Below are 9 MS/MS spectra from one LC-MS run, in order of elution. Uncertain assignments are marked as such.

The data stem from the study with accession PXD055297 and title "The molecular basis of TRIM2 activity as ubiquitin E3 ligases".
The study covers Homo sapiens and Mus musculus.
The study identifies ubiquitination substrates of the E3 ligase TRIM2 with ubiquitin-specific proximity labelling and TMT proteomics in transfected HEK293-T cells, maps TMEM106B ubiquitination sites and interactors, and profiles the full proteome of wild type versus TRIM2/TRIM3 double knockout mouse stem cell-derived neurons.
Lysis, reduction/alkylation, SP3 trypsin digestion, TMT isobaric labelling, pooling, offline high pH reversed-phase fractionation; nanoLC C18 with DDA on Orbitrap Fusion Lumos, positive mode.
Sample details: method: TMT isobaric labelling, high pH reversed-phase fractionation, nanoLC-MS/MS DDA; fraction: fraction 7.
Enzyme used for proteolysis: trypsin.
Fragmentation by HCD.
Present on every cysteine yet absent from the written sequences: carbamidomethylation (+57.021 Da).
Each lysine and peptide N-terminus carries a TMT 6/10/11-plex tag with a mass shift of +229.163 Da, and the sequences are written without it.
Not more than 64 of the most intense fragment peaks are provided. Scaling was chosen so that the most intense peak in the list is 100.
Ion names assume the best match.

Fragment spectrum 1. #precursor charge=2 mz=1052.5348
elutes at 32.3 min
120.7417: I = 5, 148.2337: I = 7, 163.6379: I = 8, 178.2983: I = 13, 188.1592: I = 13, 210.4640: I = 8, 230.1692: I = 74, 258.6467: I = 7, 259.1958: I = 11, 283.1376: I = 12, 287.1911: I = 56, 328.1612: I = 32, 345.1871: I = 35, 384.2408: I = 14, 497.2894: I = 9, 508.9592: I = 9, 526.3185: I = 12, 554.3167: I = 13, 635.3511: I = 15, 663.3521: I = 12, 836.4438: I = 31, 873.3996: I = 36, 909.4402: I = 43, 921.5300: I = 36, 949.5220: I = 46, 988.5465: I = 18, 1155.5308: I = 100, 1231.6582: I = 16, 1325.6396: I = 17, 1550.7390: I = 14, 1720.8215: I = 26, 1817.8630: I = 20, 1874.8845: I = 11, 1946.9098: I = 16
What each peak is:
345.1871  y(3)
873.3996  y(9)
1155.5308  y(12)
1325.6396  y(14)
1550.7390  y(16)
1720.8215  y(18)
1817.8630  y(19)
909.4402  y(19)^2
287.1911  b(1)
384.2408  b(2)
497.2894  b(3)
554.3167  b(4)
836.4438  b(7)
949.5220  b(8)
1231.6582  b(11)
328.1612  y(3)-NH3
259.1958  a(1)
526.3185  a(4)
921.5300  a(8)
283.1376  internal-GPQ
230.1692  whole tag
Proposed sequence: GPP[Oxidation]GPQGLPGQP[Oxidation]GTAGEP[Oxidation]GR
Confidence: low
Alternative assignments: n/a

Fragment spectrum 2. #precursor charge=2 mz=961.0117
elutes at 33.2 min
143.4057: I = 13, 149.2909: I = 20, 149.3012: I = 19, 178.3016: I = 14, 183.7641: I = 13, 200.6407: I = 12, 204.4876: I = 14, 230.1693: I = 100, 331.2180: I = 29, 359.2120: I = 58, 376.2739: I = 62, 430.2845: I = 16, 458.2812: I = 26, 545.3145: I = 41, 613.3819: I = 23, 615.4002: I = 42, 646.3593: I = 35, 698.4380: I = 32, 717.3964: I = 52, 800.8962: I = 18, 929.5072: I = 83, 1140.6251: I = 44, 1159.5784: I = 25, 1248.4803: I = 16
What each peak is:
376.2739  y(1)
615.4002  y(4)
359.2120  b(1)
458.2812  b(2)
545.3145  b(3)
646.3593  b(4)
717.3964  b(5)
698.4380  y(5)-CH4SO
331.2180  a(1)
430.2845  a(2)
230.1693  whole tag
Proposed sequence: EVSTAPAGTDM[Oxidation]PAAK isolated at M+1
Confidence: high
Alternative assignments: EVSTAP[Oxidation]AGTDMPAAK isolated at M+1 - very low
Same sequence; the site is what is uncertain.
Modified residues: oxidation on M11
Backbone bonds with an ion: 7 of 14
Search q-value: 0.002

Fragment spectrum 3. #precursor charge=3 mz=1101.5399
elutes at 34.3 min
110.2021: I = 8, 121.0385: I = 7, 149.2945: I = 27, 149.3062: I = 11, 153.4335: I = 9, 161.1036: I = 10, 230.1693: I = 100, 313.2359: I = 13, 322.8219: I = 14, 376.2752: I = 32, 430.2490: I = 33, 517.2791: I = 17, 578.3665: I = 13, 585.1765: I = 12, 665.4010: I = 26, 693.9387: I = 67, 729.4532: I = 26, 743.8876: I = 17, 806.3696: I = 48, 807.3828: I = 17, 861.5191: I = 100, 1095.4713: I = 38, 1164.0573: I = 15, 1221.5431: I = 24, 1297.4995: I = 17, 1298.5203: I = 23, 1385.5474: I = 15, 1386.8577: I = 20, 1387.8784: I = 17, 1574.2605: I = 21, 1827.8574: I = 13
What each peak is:
376.2752  y(1)
578.3665  y(3)
665.4010  y(4)
861.5191  y(6)
1386.8577  y(9)
693.9387  y(9)^2
729.4532  y(10)^2
430.2490  b(2)
517.2791  b(3)
806.3696  b(6)
1095.4713  b(9)
1297.4995  b(11)
230.1693  whole tag
Proposed sequence: AESSSDSSDSDSSEDEAPAKPVSTTK isolated at M+1
Confidence: high
Alternative assignments: n/a
Modified residues: only the fixed ones
Backbone bonds with an ion: 11 of 25
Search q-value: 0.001

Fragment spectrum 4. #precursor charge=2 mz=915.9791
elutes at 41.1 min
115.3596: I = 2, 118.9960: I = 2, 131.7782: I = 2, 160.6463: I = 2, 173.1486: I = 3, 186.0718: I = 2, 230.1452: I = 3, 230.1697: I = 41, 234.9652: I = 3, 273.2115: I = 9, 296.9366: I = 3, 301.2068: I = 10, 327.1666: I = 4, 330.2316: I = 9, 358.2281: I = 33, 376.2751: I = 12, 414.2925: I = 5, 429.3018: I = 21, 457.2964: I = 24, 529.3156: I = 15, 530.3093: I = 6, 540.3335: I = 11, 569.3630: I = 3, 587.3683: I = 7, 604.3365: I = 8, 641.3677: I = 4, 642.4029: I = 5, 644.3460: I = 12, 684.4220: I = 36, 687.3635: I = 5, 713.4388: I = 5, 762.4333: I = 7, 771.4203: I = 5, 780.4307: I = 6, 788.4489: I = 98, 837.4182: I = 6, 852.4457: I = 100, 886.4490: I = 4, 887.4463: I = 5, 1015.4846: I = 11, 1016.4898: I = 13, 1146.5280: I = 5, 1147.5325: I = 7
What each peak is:
376.2751  y(1)
587.3683  y(3)
684.4220  y(4)
301.2068  b(1)
414.2925  b(2)
529.3156  b(3)
644.3460  b(4)
886.4490  b(6)
1015.4846  b(7)
1146.5280  b(8)
569.3630  y(3)-H2O
273.2115  a(1)
230.1697  whole tag
887.4463  b(6) isotope
1016.4898  b(7) isotope
1147.5325  b(8) isotope
Proposed sequence: AIDDNQEMPPNK isolated at M+1
Confidence: very high
Alternative assignments: n/a
Modified residues: only the fixed ones
Backbone bonds with an ion: 9 of 11
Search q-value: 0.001

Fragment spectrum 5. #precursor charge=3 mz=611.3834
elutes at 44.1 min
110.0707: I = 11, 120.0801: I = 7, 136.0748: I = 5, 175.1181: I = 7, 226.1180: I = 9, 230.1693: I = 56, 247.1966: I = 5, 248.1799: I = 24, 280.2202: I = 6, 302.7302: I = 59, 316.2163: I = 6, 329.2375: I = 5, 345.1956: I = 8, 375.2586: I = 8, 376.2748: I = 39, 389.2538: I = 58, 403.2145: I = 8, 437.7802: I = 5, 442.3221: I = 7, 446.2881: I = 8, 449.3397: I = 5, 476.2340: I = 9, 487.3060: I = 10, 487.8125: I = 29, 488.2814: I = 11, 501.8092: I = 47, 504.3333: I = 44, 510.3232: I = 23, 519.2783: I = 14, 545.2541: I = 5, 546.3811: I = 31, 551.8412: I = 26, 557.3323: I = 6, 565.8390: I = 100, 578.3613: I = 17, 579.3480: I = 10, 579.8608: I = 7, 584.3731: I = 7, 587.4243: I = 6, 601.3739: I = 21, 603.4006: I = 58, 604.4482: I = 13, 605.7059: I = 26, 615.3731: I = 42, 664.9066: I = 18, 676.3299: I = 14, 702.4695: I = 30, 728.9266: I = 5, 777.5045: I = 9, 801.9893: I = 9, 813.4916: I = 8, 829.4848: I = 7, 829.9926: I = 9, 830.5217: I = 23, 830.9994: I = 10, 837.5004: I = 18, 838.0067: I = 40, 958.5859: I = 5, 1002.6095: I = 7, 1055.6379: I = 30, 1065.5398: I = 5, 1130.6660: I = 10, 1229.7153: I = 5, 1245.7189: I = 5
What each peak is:
376.2748  y(1)
504.3333  y(2)
603.4006  y(3)
702.4695  y(4)
830.5217  y(5)
958.5859  y(6)
1055.6379  y(7)
1245.7189  y(8)
587.4243  b(1)
777.5045  b(2)
389.2538  b(2)^2
437.7802  b(3)^2
1002.6095  b(4)
501.8092  b(4)^2
1130.6660  b(5)
565.8390  b(5)^2
615.3731  b(6)^2
664.9066  b(7)^2
487.3060  y(2)-NH3
605.7059  precursor-NH3^3
226.1180  internal-PQ
230.1693  whole tag
Proposed sequence: KW[Trp->Kynurenin]PQQVVQK
Confidence: high
Alternative assignments: n/a
Modified residues: oxidation to kynurenine on W2
Precursor mass error: -0.3 ppm
Backbone bonds with an ion: 8 of 8
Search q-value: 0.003

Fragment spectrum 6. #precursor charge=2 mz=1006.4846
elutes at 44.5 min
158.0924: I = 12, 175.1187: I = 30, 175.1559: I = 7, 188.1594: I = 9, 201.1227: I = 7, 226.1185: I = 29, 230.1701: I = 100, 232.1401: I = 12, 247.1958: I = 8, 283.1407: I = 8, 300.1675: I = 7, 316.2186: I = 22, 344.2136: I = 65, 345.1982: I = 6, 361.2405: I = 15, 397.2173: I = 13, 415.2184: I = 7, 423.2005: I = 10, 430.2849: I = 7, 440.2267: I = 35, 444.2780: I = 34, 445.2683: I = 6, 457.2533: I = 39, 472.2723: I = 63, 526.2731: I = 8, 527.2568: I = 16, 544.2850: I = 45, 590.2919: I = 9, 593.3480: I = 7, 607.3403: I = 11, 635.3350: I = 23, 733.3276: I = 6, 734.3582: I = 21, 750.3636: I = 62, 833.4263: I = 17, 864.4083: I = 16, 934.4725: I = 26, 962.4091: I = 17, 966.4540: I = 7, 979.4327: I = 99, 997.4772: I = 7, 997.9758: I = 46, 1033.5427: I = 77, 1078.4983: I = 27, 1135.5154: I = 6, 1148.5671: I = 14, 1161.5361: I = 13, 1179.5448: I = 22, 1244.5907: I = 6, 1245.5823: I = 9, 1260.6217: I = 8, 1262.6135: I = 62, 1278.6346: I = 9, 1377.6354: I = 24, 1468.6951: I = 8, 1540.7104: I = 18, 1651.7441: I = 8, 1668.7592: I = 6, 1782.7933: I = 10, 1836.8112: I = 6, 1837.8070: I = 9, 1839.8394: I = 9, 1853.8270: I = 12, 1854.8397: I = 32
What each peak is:
175.1187  y(1)
232.1401  y(2)
457.2533  y(4)
544.2850  y(5)
734.3582  y(6)
833.4263  y(7)
934.4725  y(8)
1033.5427  y(9)
1148.5671  y(10)
1262.6135  y(11)
1377.6354  y(12)
1540.7104  y(13)
1668.7592  y(14)
344.2136  b(1)
472.2723  b(2)
635.3350  b(3)
750.3636  b(4)
864.4083  b(5)
979.4327  b(6)
1078.4983  b(7)
1179.5448  b(8)
1468.6951  b(10)
158.0924  y(1)-NH3
440.2267  y(4)-NH3
526.2731  y(5)-H2O
527.2568  y(5)-NH3
1244.5907  y(11)-H2O
1245.5823  y(11)-NH3
1651.7441  y(14)-NH3
733.3276  b(4)-NH3
962.4091  b(6)-NH3
1161.5361  b(8)-H2O
1260.6217  b(9)-H2O
316.2186  a(1)
444.2780  a(2)
607.3403  a(3)
997.4772  precursor-H2O^2
997.9758  precursor-NH3^2
201.1227  internal-VT
226.1185  internal-PQ
283.1407  internal-PQG
415.2184  internal-DVTV
230.1701  whole tag
Proposed sequence: NQYDNDVTVW[Trp->Kynurenin]SPQGR
Confidence: high
Alternative assignments: n/a
Modified residues: oxidation to kynurenine on W10
Precursor mass error: -2.6 ppm
Backbone bonds with an ion: 13 of 14
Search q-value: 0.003

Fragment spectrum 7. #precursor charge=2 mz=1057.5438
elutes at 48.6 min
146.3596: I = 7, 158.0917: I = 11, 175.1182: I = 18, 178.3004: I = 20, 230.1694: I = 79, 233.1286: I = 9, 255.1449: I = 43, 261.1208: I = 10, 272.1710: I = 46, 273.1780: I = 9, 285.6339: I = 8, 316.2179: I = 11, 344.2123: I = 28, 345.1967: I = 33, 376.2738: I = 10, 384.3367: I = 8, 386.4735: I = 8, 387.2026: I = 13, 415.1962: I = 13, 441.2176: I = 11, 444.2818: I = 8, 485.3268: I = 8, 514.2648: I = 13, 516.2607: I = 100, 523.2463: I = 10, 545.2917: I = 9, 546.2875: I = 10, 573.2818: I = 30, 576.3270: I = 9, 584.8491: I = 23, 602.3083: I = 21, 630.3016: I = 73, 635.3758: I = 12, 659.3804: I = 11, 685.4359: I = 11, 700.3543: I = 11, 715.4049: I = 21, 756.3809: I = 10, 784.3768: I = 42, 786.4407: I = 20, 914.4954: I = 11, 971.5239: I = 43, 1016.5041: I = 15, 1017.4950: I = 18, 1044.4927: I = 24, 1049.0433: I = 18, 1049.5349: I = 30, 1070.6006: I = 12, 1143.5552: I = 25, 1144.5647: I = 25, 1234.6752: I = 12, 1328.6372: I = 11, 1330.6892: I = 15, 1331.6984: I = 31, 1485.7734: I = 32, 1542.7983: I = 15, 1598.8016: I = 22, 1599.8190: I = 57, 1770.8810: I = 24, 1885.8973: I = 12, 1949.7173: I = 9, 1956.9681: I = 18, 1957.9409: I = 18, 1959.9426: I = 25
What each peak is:
175.1182  y(1)
272.1710  y(2)
715.4049  y(7)
786.4407  y(8)
914.4954  y(9)
971.5239  y(10)
1070.6006  y(11)
1770.8810  y(19)
344.2123  b(1)
516.2607  b(3)
573.2818  b(4)
630.3016  b(5)
784.3768  b(7)
1044.4927  b(9)
1143.5552  b(10)
1328.6372  b(12)
158.0917  y(1)-NH3
255.1449  y(2)-NH3
316.2179  a(1)
602.3083  a(5)
756.3809  a(7)
233.1286  internal-PY-CO
261.1208  internal-PY
415.1962  internal-PGPY
514.2648  internal-PGPYV
230.1694  whole tag
1144.5647  b(10) isotope
Proposed sequence: NGN[Deamidated]GGPGPYVGQAGTATLPR
Confidence: high
Alternative assignments: N[Deamidated]GNGGPGPYVGQAGTATLPR - very low
Same sequence; the site is what is uncertain.
Modified residues: deamidation on N3
Precursor mass error: -1.2 ppm
Backbone bonds with an ion: 12 of 19
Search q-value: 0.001

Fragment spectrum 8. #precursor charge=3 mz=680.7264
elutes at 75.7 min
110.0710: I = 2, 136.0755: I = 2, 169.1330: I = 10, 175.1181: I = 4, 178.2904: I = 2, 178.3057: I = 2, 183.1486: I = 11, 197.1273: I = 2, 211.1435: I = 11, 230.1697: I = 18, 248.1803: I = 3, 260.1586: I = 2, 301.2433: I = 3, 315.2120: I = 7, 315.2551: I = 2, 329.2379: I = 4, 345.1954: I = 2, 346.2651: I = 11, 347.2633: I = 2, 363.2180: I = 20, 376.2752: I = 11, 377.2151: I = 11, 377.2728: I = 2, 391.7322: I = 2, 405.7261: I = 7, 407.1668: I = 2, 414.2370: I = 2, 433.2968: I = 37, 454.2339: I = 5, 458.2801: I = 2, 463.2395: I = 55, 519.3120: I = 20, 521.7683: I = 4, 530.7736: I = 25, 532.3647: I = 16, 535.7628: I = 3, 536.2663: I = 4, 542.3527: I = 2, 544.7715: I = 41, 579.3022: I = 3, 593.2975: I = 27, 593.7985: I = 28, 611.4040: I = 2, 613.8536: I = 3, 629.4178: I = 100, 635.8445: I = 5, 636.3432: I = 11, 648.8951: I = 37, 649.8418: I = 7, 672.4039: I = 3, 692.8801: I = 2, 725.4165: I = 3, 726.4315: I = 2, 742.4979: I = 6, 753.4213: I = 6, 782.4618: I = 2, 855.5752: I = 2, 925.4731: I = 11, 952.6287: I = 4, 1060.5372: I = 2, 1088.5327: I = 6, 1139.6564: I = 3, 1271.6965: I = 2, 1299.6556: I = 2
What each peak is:
376.2752  y(1)
433.2968  y(2)
532.3647  y(3)
629.4178  y(4)
315.2120  y(4)^2
742.4979  y(5)
952.6287  y(7)
329.2379  b(1)
519.3120  b(2)
753.4213  b(4)
377.2151  b(4)^2
405.7261  b(5)^2
925.4731  b(6)
463.2395  b(6)^2
1088.5327  b(7)
544.7715  b(7)^2
593.2975  b(8)^2
649.8418  b(9)^2
611.4040  y(4)-H2O
454.2339  b(6)-H2O^2
535.7628  b(7)-H2O^2
301.2433  a(1)
1060.5372  a(7)
169.1330  internal-PV-CO
183.1486  internal-PL-CO
197.1273  internal-PV
211.1435  internal-PL
407.1668  internal-PHGD
110.0710  imm(H)
136.0755  imm(Y)
230.1697  whole tag
593.7985  b(8)^2 isotope
Proposed sequence: VW[Trp->Kynurenin]PHGDYPLIPVGK
Confidence: high
Alternative assignments: n/a
Modified residues: oxidation to kynurenine on W2
Precursor mass error: -1.8 ppm
Backbone bonds with an ion: 12 of 13
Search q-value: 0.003

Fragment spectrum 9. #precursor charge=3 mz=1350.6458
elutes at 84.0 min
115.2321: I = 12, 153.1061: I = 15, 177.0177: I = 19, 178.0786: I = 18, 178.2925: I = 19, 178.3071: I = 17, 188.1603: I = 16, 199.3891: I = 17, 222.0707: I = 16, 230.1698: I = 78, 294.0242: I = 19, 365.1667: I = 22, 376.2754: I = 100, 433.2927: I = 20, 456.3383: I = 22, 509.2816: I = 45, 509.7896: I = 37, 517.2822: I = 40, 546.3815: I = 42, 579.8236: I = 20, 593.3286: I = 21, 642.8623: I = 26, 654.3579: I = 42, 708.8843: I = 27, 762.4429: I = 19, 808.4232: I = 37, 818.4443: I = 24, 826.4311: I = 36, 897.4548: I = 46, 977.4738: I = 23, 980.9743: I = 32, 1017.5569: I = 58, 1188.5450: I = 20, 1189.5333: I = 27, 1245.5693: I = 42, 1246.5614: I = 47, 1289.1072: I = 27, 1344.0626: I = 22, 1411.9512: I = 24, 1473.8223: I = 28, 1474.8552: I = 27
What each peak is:
376.2754  y(1)
433.2927  y(2)
546.3815  y(3)
762.4429  y(5)
1473.8223  y(12)
517.2822  b(3)
826.4311  b(6)
897.4548  b(7)
808.4232  b(6)-H2O
230.1698  whole tag
Proposed sequence: TADHTAAPTADGDDEEM[Oxidation]MATEVAPSSVVELTDLGK isolated at M+1
Confidence: very low
Alternative assignments: TADHTAAPTADGDDEEMM[Oxidation]ATEVAPSSVVELTDLGK isolated at M+1 - very low
Same sequence; the site is what is uncertain.